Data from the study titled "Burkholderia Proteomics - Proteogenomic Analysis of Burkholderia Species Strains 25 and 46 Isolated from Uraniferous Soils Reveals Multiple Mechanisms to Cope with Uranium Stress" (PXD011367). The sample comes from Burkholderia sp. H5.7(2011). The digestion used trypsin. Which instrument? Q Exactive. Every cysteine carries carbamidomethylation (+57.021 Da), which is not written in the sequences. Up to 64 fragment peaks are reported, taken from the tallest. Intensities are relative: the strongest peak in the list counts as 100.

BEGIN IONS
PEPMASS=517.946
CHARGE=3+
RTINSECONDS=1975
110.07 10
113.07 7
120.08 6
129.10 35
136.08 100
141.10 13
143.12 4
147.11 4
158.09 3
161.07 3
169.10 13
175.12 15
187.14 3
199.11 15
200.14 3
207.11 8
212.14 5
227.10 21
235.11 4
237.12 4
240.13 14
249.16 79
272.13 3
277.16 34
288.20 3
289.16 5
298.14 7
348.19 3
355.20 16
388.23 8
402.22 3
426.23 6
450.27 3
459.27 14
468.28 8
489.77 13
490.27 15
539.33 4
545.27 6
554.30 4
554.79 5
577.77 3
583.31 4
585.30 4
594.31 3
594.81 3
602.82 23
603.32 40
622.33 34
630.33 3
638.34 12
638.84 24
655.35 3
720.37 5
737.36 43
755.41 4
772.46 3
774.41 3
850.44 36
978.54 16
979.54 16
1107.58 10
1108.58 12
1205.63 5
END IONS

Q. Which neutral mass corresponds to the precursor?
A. Mass (neutral) 1550.816 Da, computed as (m/z − 1.00728) × 3.

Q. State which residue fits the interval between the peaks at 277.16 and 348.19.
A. The residue matching the gap of 71.03 is alanine (A), residue mass 71.04.

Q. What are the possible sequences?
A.
- LYAPEKIDYAVNR (99%)

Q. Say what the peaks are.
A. {"y1 +R": 175.12, "y2 +N": 289.16, "y3 +V": 388.23, "y4 +A": 459.27, "y5 +Y": 622.33, "y6 +D": 737.36, "y7 +I": 850.44, "y8 +K": 978.54, "y8^2": 489.77, "y9 +E": 1107.58, "y9^2": 554.30, "y10^2 +P": 602.82, "y10^3": 402.22, "y11^2 +A": 638.34, "b2 +LY": 277.16, "b3 +A": 348.19, "y1-NH3": 158.09, "y2-NH3": 272.13, "a2": 249.16, "AP-CO internal": 141.10, "AP internal": 169.10, "PE-CO internal": 199.11, "YA-CO internal": 207.11, "PE internal": 227.10, "YA internal": 235.11, "APE internal": 298.14, "PEK internal": 355.20, "APEK internal": 426.23, "PEKI internal": 468.28, "PEKID internal": 583.31, "immonium Y": 136.08, "y8^2 13C": 490.27, "y9^2 13C": 554.79, "y8 13C": 979.54, "y9 13C": 1108.58}